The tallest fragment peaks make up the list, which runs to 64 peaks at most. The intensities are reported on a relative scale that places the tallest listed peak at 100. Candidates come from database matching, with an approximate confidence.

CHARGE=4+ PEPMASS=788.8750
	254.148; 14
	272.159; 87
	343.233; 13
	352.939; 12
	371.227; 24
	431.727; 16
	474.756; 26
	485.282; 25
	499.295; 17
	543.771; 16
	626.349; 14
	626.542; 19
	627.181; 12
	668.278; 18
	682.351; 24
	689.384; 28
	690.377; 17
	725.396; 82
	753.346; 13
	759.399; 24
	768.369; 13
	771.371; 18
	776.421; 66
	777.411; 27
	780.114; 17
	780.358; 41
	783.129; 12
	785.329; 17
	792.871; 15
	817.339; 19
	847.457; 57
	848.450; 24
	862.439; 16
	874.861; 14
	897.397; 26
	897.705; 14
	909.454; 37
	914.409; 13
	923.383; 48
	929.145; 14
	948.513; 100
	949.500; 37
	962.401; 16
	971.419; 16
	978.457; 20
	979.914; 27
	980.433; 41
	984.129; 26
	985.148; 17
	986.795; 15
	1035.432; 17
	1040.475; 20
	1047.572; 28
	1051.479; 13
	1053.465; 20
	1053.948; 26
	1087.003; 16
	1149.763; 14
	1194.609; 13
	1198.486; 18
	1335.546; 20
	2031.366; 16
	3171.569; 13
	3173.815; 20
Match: GHGDSVDQLCWHPSNPDLFVTASGDKTIR (prob. 90%)
Mods: none | Calculated mass: 3151.4781 Da | Precursor mass error: -2.3 ppm | Share of listed intensity explained: 41% | Backbone bonds with an ion: 11 of 28 | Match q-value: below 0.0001 | Precursor neutral mass: 3151.471 Da | Residues the ladder does not order: G1-H2, G3-W11, P13-N15, P16-D17, G24-R29
Peaks accounted for: y(9) = 948.513; internal VTA = 272.159; y(7) = 776.421; y(8) = 847.457; b(17)++ = 923.383; y(6) = 689.384; y(10) = 1047.572; b(18)++ = 979.914; y(9)++ = 474.756; y(7)-NH3 = 759.399; b(19)++ = 1053.465; b(12) = 1335.546; b(15)++ = 817.339; b(12)++ = 668.278; b(11) = 1198.486; b(18)-NH3++ = 971.419; y(27)+++ = 986.795; internal VTA-H2O = 254.148; internal KTI = 343.233

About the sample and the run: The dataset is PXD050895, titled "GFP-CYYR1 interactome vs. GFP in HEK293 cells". Sample species: Homo sapiens. Experimental condition: strain: HEK293; material: cell lysate; extract: GFP-Trap affinity pull-down. The protease used was trypsin. The mass spectrometer used was Q Exactive HF-X, with HCD as the fragmentation method.